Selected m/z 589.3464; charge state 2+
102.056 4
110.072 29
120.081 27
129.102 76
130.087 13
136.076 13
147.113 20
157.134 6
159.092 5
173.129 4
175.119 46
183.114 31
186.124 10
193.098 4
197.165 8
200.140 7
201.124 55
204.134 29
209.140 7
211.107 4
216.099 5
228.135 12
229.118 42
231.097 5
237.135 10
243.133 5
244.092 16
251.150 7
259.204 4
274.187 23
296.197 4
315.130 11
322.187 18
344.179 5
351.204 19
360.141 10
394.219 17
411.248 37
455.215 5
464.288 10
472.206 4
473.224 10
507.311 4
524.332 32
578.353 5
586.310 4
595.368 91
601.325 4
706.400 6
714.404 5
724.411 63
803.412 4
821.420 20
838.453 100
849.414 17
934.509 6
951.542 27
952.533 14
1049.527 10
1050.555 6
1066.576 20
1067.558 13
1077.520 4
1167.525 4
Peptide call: KLETEILFGK
Estimated probability: 90%
Modifications: none
Elemental formula: C55H92N12O16
Precursor error: +2.4 ppm
Cleavages seen: 5 of 9
Neutral mass: 1176.678 Da
Explained peaks: 102.056 (immonium E); 120.081 (immonium F); 129.102 (y1-H2O); 130.087 (y1-NH3); 147.113 (y1); 186.124 (y2-H2O); 204.134 (y2); 351.204 (y3); 464.288 (y4); 601.325 (b5); 714.404 (b6)
Probable co-eluting peptide: LDLNEALHVR [z=2] - 175.119 (y1); 229.118 (b2); 274.187 (y2); 411.248 (y3); 524.332 (y4); 595.368 (y5); 724.411 (y6); 838.453 (y7); 951.542 (y8)

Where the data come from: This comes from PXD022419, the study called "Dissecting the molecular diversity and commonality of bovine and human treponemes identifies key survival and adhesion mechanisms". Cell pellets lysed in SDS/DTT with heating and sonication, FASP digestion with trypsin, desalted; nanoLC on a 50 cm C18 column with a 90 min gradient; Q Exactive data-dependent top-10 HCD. Proteolysis: trypsin. Mass spectrometer used: Q Exactive.